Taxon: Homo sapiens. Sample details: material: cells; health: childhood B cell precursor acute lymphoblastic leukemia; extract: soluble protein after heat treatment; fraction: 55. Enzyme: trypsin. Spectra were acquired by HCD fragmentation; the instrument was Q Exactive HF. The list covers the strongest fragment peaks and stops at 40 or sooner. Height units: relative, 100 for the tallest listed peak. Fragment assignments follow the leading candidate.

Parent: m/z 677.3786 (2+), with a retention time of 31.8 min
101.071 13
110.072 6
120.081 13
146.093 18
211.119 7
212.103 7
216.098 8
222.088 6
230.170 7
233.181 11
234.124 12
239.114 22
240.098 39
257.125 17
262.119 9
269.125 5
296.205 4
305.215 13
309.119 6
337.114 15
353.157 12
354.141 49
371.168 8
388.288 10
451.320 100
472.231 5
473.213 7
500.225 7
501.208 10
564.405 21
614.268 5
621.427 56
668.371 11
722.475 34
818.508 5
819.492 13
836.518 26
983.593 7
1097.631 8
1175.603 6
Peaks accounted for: 451.320 y1 +K(+304.21); 564.405 y2 +I; 621.427 y3 +G; 722.475 y4 +T; 836.518 y5 +N; 983.593 y6 +F; 1097.631 y7 +N; 257.125 b2 +QQ; 371.168 b3 +N; 818.508 y5-H2O; 819.492 y5-NH3; 239.114 b2-H2O; 240.098 b2-NH3; 353.157 b3-H2O; 354.141 b3-NH3; 500.225 b4-H2O; 501.208 b4-NH3; 614.268 b5-H2O; 101.071 a1; 668.371 precursor-H2O^2; 216.098 internal-NT; 234.124 internal-NF-CO; 262.119 internal-NF; 120.081 Imm-F; 305.215 whole tag
Proposed peptide: QQNFNTGIK(+304.21)
Confidence: 0.99
PTMs: a TMTpro tag on K9
Chemical formula: C53[13C]7H97N15[15N]2O18
Precursor error: +3.9 ppm
Source protein: Spectrin alpha chain, non-erythrocytic 1 (SPTAN1, Q13813)
Protein positions: 1660-1668
Taxon: Homo sapiens
Neutral mass: 1352.743 Da
Residues whose order the peaks leave open: none